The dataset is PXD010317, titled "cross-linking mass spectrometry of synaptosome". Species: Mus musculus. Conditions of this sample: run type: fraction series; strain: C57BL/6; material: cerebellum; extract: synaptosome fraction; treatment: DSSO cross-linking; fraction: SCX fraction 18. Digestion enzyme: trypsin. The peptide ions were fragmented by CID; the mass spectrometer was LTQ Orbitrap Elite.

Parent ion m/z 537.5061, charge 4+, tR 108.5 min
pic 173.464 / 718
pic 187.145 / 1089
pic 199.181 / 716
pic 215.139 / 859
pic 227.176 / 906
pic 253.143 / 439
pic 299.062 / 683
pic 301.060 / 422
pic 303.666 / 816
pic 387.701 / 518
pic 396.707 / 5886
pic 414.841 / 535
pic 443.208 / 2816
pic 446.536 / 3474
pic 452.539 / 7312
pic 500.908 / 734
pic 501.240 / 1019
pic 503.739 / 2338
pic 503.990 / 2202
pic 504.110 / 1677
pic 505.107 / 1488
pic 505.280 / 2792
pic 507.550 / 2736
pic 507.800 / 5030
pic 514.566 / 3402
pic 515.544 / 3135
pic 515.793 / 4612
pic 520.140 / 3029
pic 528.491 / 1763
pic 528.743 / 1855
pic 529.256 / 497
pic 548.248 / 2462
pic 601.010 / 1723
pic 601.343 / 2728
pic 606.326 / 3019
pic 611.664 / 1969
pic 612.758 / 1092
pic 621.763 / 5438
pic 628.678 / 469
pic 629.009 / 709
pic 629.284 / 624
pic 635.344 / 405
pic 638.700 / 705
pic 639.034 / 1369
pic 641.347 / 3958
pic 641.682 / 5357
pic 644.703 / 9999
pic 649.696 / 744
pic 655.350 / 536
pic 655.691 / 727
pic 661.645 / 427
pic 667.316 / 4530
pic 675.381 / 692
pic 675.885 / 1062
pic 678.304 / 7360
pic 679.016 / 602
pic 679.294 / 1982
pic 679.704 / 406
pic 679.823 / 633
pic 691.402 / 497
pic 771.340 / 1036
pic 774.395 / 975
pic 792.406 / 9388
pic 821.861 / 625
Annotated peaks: y4 at 505.280 | y4++ at 253.143 | y5 +T at 606.326 | y5++ at 303.666 | y6 +W at 792.406 | y6++ at 396.707 | b5 at 629.284 | b11++ at 621.763 | b11+++ at 414.841 | b12++ +L at 678.304 | b12+++ at 452.539 | b13++ +W at 771.340 | b13+++ at 514.566 | b14++ +T at 821.861 | b14+++ at 548.248 | y6-H2O at 774.395 | y6-H2O++ at 387.701 | b11-H2O++ at 612.758
Proposed sequence: DERLDGHTGC[+57.0215]TLWTPFNK
Match confidence: very likely, 90%
Formula: C93H139N27O30S
Bond coverage: 5 of 17
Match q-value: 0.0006
Protein's organism: Mus musculus
Precursor neutral mass: 2145.995 Da